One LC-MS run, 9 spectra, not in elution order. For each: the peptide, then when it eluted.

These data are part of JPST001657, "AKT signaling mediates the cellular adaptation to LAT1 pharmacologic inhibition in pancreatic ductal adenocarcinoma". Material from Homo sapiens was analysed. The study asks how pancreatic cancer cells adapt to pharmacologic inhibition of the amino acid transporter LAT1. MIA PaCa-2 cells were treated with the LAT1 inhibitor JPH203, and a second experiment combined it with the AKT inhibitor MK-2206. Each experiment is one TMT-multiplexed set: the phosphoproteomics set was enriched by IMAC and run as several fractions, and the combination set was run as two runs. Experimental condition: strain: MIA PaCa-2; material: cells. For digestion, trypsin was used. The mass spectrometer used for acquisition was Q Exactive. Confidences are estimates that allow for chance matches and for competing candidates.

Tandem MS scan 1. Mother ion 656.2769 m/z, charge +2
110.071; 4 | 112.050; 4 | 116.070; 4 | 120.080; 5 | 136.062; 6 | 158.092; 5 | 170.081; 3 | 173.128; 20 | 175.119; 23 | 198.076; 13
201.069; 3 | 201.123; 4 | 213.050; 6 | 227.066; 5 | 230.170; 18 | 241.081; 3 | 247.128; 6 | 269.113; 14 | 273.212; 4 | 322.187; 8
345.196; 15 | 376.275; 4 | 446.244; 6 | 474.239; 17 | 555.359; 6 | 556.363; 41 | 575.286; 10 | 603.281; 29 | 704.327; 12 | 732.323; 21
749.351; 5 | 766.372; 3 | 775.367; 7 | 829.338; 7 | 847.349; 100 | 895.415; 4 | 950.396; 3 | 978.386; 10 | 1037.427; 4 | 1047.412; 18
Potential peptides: {"(tmt)-DEEEDMSLD": 0.99}
Fragment ions:
- 247.128: y2+
- 345.196: b1+
- 474.239: b2+
- 603.281: b3+
- 732.323: b4+
- 847.349: b5+
- 978.386: b6+
- 829.338: b5-H2O+
- 1047.412: b7-H2O+
- 446.244: a2+
- 575.286: a3+
- 704.327: a4+
- 950.396: a6+
- 173.128: SL-CO internal
- 201.123: SL internal
- 230.170: intact tag
RT (min): 76.8

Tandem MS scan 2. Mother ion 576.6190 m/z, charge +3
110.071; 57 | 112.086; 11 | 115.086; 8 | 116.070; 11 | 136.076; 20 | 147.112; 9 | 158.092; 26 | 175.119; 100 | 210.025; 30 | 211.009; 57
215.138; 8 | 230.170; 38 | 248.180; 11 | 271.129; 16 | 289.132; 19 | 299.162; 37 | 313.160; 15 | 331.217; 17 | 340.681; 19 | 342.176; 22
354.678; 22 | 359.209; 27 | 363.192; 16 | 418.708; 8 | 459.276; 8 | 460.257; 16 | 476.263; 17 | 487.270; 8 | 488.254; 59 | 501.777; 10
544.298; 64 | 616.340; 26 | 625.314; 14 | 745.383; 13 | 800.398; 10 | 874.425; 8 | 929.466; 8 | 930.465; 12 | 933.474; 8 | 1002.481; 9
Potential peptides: {"(tmt)-EEHTQEEGTVPSR": 0.99}
Fragment ions:
- 175.119: y1+
- 616.340: y6+
- 745.383: y7+
- 874.425: y8+
- 1002.481: y9+
- 359.209: b1+
- 488.254: b2+
- 625.314: b3+
- 313.160: b3++
- 158.092: y1-NH3+
- 342.176: y3-NH3+
- 354.678: b4-H2O++
- 418.708: b5-H2O++
- 331.217: a1+
- 460.257: a2+
- 110.071: imm. H
- 112.086: imm. R-NH3
- 230.170: intact tag
RT (min): 41.5

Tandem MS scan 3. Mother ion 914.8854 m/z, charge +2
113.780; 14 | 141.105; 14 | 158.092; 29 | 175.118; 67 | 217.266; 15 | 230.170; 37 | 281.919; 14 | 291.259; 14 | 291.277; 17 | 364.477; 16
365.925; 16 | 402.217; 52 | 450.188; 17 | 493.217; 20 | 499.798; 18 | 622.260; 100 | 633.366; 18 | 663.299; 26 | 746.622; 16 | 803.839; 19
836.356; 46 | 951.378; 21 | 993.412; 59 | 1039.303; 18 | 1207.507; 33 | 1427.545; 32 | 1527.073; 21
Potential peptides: {"(tmt)-GDTC(cam)QSDVDEC(cam)SAR": 0.99}
Fragment ions:
- 175.118: y1+
- 493.217: y4+
- 622.260: y5+
- 836.356: y7+
- 951.378: y8+
- 1427.545: y12+
- 402.217: b2+
- 663.299: b4+
- 993.412: b7+
- 1207.507: b9+
- 158.092: y1-NH3+
- 230.170: intact tag
RT (min): 45.8

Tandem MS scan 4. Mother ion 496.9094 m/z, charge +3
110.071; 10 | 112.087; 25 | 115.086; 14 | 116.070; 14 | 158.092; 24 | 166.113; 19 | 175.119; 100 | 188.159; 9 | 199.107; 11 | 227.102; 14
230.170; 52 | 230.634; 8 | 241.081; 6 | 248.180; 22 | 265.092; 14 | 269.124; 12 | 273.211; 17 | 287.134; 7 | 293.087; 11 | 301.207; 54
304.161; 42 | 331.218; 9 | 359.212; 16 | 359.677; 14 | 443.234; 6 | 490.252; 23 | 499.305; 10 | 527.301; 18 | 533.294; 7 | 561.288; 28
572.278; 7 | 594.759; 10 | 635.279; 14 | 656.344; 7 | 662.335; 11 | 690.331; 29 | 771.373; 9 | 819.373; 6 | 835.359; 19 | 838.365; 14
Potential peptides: {"(tmt)-APEEDEEERR": 0.99}
Fragment ions:
- 175.119: y1+
- 331.218: y2+
- 166.113: y2++
- 230.634: y3++
- 359.677: y5++
- 594.759: y9++
- 301.207: b1+
- 527.301: b3+
- 656.344: b4+
- 771.373: b5+
- 158.092: y1-NH3+
- 443.234: y3-NH3+
- 572.278: y4-NH3+
- 273.211: a1+
- 499.305: a3+
- 199.107: PE-CO internal
- 227.102: PE internal
- 112.087: imm. R-NH3
- 230.170: intact tag
RT (min): 39.1

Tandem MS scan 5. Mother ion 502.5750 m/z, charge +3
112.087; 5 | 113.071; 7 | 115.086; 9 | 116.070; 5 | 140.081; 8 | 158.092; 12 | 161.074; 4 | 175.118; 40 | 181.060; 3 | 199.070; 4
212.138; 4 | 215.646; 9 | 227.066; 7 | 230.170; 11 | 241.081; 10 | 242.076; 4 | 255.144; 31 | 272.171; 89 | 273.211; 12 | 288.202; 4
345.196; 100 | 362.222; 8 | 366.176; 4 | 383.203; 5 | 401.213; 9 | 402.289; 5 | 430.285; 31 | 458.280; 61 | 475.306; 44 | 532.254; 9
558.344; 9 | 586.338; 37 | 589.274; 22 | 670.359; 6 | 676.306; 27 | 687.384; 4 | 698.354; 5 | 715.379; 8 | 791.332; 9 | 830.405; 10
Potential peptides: {"(tmt)-DIQEDSGMEPR": 0.99}
Fragment ions:
- 175.118: y1+
- 272.171: y2+
- 401.213: y3+
- 532.254: y4+
- 589.274: y5+
- 676.306: y6+
- 791.332: y7+
- 345.196: b1+
- 458.280: b2+
- 586.338: b3+
- 715.379: b4+
- 830.405: b5+
- 158.092: y1-NH3+
- 255.144: y2-NH3+
- 383.203: y3-H2O+
- 698.354: b4-NH3+
- 430.285: a2+
- 558.344: a3+
- 687.384: a4+
- 112.087: imm. R-NH3
- 230.170: intact tag
RT (min): 65.7

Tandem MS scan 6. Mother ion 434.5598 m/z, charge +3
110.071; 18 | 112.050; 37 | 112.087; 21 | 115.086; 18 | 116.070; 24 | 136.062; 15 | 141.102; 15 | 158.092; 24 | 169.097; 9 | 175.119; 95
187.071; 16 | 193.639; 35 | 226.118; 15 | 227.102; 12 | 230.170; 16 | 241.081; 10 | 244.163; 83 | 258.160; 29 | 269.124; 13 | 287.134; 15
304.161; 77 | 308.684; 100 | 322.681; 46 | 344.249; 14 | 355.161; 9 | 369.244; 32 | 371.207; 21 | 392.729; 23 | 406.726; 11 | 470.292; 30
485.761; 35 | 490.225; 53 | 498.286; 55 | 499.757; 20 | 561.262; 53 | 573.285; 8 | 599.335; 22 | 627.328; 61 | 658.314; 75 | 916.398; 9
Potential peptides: {"(tmt)-REEPAGEER": 0.99}
Fragment ions:
- 175.119: y1+
- 304.161: y2+
- 490.225: y4+
- 561.262: y5+
- 658.314: y6+
- 916.398: y8+
- 193.639: b1++
- 258.160: b2++
- 322.681: b3++
- 371.207: b4++
- 406.726: b5++
- 499.757: b7++
- 158.092: y1-NH3+
- 287.134: y2-NH3+
- 498.286: b2-NH3+
- 627.328: b3-NH3+
- 141.102: PA-CO internal
- 169.097: PA internal
- 187.071: GE internal
- 226.118: PAG internal
- 227.102: EP internal
- 355.161: EPAG internal
- 112.087: imm. R-NH3
- 230.170: intact tag
RT (min): 29.7

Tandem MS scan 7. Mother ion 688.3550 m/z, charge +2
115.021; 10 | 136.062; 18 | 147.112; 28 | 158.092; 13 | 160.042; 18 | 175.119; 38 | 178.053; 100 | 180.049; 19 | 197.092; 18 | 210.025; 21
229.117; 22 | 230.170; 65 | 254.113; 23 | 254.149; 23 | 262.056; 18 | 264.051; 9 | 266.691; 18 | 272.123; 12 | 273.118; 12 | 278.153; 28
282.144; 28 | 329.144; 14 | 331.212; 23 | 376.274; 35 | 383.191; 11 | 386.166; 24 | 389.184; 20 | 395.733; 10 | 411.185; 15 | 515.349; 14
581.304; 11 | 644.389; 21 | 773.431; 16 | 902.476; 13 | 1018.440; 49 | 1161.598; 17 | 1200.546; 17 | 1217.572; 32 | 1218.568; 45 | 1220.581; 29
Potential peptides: {"(ac)-ATGGGAEEERK(tmt)": 0.99}
Fragment ions:
- 376.274: y1+
- 1161.598: y9+
- 581.304: y9++
- 272.123: b3+
- 329.144: b4+
- 386.166: b5+
- 515.349: y2-NH3+
- 644.389: y3-NH3+
- 773.431: y4-NH3+
- 902.476: y5-NH3+
- 197.092: b2-H2O+
- 254.113: b3-H2O+
- 273.118: TGGG internal
- 230.170: intact tag
RT (min): 41.8

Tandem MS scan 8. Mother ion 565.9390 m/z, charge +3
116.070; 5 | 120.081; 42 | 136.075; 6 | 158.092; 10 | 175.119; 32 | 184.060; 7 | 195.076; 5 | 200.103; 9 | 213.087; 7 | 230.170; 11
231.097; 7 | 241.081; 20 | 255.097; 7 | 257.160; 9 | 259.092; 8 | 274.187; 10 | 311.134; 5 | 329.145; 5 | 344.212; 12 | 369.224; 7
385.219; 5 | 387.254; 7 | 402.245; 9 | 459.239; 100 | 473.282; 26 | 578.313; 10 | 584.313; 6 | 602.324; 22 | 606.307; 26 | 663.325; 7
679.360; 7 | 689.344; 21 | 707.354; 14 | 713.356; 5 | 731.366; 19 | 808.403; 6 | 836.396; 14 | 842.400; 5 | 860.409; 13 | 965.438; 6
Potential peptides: {"(tmt)-NDFTEEEEAQVR": 0.99}
Fragment ions:
- 175.119: y1+
- 274.187: y2+
- 402.245: y3+
- 473.282: y4+
- 602.324: y5+
- 731.366: y6+
- 860.409: y7+
- 344.212: b1+
- 459.239: b2+
- 606.307: b3+
- 707.354: b4+
- 836.396: b5+
- 965.438: b6+
- 158.092: y1-NH3+
- 257.160: y2-NH3+
- 385.219: y3-NH3+
- 584.313: y5-H2O+
- 713.356: y6-H2O+
- 842.400: y7-H2O+
- 689.344: b4-H2O+
- 578.313: a3+
- 679.360: a4+
- 808.403: a5+
- 200.103: AQ internal
- 213.087: TE-H2O internal
- 231.097: TE internal
- 241.081: EE-H2O internal
- 259.092: EE internal
- 311.134: EAQ-H2O internal
- 329.145: EAQ internal
- 120.081: imm. F
- 230.170: intact tag
RT (min): 75.1

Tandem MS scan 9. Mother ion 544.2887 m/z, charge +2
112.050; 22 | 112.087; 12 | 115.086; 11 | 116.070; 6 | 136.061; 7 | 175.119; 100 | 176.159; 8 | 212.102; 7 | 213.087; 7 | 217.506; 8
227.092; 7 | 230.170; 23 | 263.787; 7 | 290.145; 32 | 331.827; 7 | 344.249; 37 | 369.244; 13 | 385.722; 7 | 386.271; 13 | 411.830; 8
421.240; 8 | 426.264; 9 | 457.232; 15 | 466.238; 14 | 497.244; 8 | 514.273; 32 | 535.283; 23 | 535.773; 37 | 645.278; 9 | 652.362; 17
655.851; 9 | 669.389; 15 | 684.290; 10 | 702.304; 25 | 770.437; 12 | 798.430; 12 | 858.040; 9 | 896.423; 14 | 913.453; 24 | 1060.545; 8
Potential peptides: {"(tmt)-RGPEEDR": 0.95}
Fragment ions:
- 175.119: y1+
- 290.145: y2+
- 645.278: y5+
- 702.304: y6+
- 386.271: b1+
- 669.389: b4+
- 798.430: b5+
- 913.453: b6+
- 457.232: b6++
- 684.290: y6-H2O+
- 426.264: b2-NH3+
- 652.362: b4-NH3+
- 896.423: b6-NH3+
- 770.437: a5+
- 535.283: precursor-H2O++
- 535.773: precursor-NH3++
- 112.087: imm. R-NH3
- 230.170: intact tag
RT (min): 26.3